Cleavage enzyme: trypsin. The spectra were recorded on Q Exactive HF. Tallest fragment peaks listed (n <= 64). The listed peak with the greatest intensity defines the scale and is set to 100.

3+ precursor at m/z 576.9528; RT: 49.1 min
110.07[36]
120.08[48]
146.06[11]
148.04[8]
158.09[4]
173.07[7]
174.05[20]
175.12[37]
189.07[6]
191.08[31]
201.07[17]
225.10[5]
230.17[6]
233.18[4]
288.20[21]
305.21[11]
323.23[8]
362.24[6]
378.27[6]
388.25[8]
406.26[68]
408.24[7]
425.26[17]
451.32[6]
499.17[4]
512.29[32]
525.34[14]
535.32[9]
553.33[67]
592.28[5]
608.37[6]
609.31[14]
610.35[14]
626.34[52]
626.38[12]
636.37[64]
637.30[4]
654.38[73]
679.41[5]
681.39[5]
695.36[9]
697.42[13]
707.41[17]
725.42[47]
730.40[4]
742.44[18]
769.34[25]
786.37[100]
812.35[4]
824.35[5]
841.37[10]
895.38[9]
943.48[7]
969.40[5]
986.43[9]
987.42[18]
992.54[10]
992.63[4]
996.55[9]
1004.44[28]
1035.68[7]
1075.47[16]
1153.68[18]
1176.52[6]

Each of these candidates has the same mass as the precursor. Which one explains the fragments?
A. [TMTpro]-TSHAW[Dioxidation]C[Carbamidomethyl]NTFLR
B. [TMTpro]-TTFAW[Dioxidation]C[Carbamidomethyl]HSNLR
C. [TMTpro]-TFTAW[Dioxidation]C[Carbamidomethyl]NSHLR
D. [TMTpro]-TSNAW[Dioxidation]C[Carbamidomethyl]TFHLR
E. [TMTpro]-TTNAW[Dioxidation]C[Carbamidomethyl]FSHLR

Final answer: C, [TMTpro]-TFTAW[Dioxidation]C[Carbamidomethyl]NSHLR. How many b and y ions does each candidate match? 3 for A, 10 for B, 14 for C, 4 for D and 5 for E.

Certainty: 90%
Marked peaks: imm. H = 110.07; imm. F = 120.08; y1-NH3 = 158.09; y1 = 175.12; internal SH = 225.10; y2 = 288.20; whole tag = 305.21; a1 = 378.27; b1 = 406.26; y3-NH3 = 408.24; y3 = 425.26; internal C[Carbamidomethyl]NSH = 499.17; y4 = 512.29; a2 = 525.34; b2-H2O = 535.32; b2 = 553.33; y5-NH3 = 609.31; y5 = 626.34; a3 = 626.38; b3-H2O = 636.37; b3 = 654.38; a4 = 697.42; b4-H2O = 707.41; b4 = 725.42; y6-NH3 = 769.34; y6 = 786.37; b5 = 943.48; y7-H2O = 986.43; y7-NH3 = 987.42; y7 = 1004.44; y8 = 1075.47; y9 = 1176.52